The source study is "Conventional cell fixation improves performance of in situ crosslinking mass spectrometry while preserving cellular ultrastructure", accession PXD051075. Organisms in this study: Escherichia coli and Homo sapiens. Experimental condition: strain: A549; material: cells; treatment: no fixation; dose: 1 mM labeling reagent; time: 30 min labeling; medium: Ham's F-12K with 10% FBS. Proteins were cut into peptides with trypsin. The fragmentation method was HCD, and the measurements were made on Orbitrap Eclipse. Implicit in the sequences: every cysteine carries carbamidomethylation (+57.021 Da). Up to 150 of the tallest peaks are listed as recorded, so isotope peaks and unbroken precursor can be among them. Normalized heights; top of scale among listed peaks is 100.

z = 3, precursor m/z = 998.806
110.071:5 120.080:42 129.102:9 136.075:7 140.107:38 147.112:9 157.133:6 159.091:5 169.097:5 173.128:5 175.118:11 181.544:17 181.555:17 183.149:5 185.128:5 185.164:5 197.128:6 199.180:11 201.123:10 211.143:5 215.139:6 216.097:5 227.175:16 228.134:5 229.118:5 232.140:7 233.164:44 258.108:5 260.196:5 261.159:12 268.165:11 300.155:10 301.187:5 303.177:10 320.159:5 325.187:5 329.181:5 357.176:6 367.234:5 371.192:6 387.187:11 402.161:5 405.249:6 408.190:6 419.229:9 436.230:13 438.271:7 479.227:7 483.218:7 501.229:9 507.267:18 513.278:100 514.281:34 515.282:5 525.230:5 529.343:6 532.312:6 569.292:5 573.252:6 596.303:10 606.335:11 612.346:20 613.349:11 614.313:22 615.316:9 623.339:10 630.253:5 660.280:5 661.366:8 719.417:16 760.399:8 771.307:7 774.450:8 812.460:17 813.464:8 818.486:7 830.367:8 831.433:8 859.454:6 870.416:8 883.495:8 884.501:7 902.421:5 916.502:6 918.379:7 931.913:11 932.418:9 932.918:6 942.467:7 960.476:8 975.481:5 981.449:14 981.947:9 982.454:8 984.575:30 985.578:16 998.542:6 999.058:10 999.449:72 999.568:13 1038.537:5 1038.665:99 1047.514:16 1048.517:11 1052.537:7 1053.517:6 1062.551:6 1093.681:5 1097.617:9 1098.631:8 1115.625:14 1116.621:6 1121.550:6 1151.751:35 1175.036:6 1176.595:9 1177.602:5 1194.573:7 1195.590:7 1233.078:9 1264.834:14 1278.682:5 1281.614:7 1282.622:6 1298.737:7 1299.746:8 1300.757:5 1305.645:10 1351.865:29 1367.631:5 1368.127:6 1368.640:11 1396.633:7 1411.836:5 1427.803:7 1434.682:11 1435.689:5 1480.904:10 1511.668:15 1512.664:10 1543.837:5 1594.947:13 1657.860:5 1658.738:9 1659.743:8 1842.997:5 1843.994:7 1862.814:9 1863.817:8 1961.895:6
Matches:
1. FISDK[Propionyl]DASIVGFFDDSFSEAHSEFLK (confidence 90%)
Modifications: propionylation on K5; Formula: C138H196N30O45; Share of listed intensity explained: 23%; Source protein: Protein disulfide-isomerase A3 (PDIA3, P30101); Protein positions: 148-173; Protein's organism: Homo sapiens
What each peak is:
- 110.07: H immonium
- 120.08: F immonium
- 129.10: y1-H2O
- 147.11: y1
- 233.16: a2
- 260.20: y2
- 261.16: b2
- 371.19: internal K[Propionyl]DA
- 387.19: internal SDK[Propionyl]
- 623.34: y5
- 760.40: y6
- 831.43: y7
- 902.42: b8-H2O
- 931.91: y16 2+
- 932.42: y16 2+ isotope
- 932.92: y16 2+ 2nd isotope
- 942.47: y8-H2O
- 960.48: y8
- 981.45: y17 2+
- 981.95: y17 2+ isotope
- 982.45: y17 2+ 2nd isotope
- 1047.51: y9
- 1048.52: y9 isotope
- 1194.57: y10
- 1281.61: y11
- 1282.62: y11 isotope
- 1367.63: y24 2+
- 1368.13: y24 2+ isotope
- 1368.64: y24 2+ 2nd isotope
- 1396.63: y12
- 1511.67: y13
- 1512.66: y13 isotope
- 1658.74: y14
- 1659.74: y14 isotope
- 1862.81: y16
- 1863.82: y16 isotope
- 1961.90: y17